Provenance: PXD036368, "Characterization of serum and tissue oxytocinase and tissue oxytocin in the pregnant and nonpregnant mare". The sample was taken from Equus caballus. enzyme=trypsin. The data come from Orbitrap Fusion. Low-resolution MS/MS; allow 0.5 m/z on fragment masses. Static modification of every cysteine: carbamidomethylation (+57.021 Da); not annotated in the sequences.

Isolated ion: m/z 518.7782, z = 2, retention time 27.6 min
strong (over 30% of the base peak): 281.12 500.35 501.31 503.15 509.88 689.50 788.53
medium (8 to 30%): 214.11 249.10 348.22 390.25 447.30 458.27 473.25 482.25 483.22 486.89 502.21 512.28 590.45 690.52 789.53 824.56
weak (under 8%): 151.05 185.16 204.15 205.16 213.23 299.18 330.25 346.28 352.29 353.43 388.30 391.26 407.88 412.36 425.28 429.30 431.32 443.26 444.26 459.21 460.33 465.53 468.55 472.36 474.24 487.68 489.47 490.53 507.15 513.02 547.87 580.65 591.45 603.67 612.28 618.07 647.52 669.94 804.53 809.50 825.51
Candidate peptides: {"TM[Oxidation]VVSIWGK": "99%"}
Modifications: oxidation on M2
Molecular formula: C47H77N11O13S
Monoisotopic mass: 1035.5423 Da
Bonds covered: 5 of 8
Organism: Equus caballus
Order taken from the database: T1-M2, S5-I6, G8-K9
Annotation: prec-18^2 at 509.88, y7 at 788.53, y6 at 689.50, b2 at 249.10, y5 at 590.45, y7+i at 789.53, b3 at 348.22, b4 at 447.30, y3 at 390.25, y6+i at 690.52, y2 at 204.15, y5+i at 591.45, b4-18 at 429.30, b3-18 at 330.25, b6 at 647.52